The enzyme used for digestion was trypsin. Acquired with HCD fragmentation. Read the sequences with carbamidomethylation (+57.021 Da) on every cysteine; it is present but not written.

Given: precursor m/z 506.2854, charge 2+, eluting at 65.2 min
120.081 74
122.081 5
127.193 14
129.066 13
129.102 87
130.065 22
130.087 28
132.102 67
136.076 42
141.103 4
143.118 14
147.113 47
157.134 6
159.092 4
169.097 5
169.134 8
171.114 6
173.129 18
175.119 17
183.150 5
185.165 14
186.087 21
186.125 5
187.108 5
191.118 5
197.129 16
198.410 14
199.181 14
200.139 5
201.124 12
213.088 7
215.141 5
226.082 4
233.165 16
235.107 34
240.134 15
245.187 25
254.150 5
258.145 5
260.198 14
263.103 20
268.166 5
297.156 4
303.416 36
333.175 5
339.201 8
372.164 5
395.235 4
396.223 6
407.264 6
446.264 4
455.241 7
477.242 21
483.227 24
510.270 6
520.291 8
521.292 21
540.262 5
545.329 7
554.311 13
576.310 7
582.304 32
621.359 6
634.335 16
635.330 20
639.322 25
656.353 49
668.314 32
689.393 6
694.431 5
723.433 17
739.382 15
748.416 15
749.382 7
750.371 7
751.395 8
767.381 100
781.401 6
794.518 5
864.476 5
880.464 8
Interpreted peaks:
132.102 → y1 +L
245.187 → y2 +I
197.129 → b2 +VP
268.166 → b3 +A
339.201 → b4 +A
396.223 → b5 +G
582.304 → b6 +W
639.322 → b7 +G
767.381 → b8 +Q
880.464 → b9 +I
749.382 → b8-H2O
169.134 → a2
554.311 → a6
240.134 → int. PAA
297.156 → int. PAAG
372.164 → int. WGQ
159.092 → imm. W
Potential peptides:
- VPAAGWGQIL (confidence 99%)
Modified residues: none
Calculated mass: 1010.5549 Da
Error: +1.3 ppm
Peptide ends: one end was not made by the enzyme
Order not shown by the fragments: V1-P2